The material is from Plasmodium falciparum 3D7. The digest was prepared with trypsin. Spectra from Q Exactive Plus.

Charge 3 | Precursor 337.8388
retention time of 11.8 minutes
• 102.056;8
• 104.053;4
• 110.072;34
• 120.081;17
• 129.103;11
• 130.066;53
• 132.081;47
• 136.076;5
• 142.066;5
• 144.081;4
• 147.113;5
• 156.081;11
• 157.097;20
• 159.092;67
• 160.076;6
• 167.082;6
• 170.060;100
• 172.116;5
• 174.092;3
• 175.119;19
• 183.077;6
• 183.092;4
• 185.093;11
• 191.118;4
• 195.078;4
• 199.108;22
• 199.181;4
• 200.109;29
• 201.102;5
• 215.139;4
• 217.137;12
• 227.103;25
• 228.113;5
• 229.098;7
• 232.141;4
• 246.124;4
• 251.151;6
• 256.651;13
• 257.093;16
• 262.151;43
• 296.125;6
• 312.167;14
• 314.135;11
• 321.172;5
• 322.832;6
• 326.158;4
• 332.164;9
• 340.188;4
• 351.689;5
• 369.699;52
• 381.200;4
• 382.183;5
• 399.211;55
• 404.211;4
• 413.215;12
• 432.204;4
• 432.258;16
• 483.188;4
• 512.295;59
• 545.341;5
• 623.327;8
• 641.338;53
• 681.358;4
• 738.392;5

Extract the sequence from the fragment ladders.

Since the precursor at m/z 337.8388 has charge 3+, its neutral mass is 1010.495 Da.

The y series goes from the C-terminus, and its starting value is water plus a proton (19.018):
y1 175.119: +156.101 = R
y2 262.151: +87.032 = S
y3 399.211: +137.060 = H
y4 512.295: +113.084 = L/I
y5 641.338: +129.043 = E
y6 738.392: +97.054 = P
From the final y ion to the full peptide (MH+): 273.11 = a gap consistent with C(+57.02) + L/I, or S + W

These steps get as far as [273.11 Da]PELHSR, leaving the gaps open. Leu and Ile weigh the same, so both are written L.

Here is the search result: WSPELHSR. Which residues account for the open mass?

- WS: calculated 273.111, observed 273.11
The whole peptide comes to 1010.493 Da, against 1010.495 measured.

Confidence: 99%
Interpreted peaks:
mz,ion
159.092,imm(W)
512.295,y(4)
399.211,y(3)
641.338,y(5)
369.699,y(6)²⁺
262.151,y(2)
110.072,imm(H)
200.109,y(3)²⁺
227.103,int. PE
199.108,int. PE-CO
157.097,int. SP-CO
175.119,y(1)
312.167,y(5)-H2O²⁺
256.651,y(4)²⁺
413.215,y(7)²⁺
185.093,int. SP
314.135,int. SPE
332.164,prec-NH3³⁺
623.327,y(5)-H2O
102.056,imm(E)
167.082,int. SP-H2O
251.151,int. LH
296.125,int. SPE-H2O
382.183,y(3)-NH3
738.392,y(6)
321.172,y(5)²⁺
381.200,y(3)-H2O
404.211,y(7)-H2O²⁺
246.124,a(2)
340.188,int. PEL